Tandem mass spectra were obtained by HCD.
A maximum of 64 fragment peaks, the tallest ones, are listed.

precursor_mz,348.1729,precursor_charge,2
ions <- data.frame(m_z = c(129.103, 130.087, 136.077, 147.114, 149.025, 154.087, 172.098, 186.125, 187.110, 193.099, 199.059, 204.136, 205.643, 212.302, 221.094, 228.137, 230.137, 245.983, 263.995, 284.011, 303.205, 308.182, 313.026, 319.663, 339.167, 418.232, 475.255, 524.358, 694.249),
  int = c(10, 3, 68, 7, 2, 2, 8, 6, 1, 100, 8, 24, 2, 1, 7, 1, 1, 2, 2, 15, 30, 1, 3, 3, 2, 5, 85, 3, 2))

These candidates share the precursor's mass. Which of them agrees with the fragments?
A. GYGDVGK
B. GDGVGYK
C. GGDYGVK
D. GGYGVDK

The answer is GYGDVGK, option A. Matches among the b and y ions: 7 for A, 2 for B, 3 for C and 3 for D.

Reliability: confident
Assignments:
| m/z | ion |
|---|---|
| 129.10 | y1-H2O |
| 130.09 | y1-NH3 |
| 136.08 | immonium Y |
| 147.11 | y1 |
| 186.13 | y2-H2O |
| 187.11 | y2-NH3 |
| 193.10 | a2 |
| 204.14 | y2 |
| 221.09 | b2 |
| 303.21 | y3 |
| 319.66 | y6^2 |
| 339.17 | parent-H2O^2 |
| 418.23 | y4 |
| 475.26 | y5 |